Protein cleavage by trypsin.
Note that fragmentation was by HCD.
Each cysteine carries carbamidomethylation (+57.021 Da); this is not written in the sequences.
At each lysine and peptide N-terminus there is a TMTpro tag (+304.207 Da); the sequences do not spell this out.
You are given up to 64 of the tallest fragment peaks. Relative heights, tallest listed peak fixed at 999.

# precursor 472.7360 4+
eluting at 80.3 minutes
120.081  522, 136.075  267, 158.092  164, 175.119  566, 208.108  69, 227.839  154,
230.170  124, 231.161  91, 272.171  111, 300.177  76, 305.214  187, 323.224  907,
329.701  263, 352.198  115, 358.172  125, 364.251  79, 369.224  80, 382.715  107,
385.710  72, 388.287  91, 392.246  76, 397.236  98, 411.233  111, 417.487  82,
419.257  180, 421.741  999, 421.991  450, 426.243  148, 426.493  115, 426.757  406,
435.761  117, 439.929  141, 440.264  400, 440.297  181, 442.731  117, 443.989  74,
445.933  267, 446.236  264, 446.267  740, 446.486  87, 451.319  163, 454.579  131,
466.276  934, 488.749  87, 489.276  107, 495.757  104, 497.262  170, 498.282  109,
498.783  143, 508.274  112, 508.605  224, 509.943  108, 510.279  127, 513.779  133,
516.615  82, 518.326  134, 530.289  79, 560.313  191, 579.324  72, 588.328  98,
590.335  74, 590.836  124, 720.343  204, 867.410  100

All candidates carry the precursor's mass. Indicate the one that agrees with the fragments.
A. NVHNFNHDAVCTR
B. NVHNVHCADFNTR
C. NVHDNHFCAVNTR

Option C. Ion types: b and y; matched: 3 for A, 3 for B and 9 for C.

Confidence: 99%
Assignments: 175.12 is y1, 489.28 is y4, 560.31 is y5, 720.34 is y6, 867.41 is y7, 419.26 is b1, 518.33 is b2, 385.71 is b4^2+, 442.73 is b5^2+, 158.09 is y1-17, 120.08 is immonium F, 305.21 is cleaved tag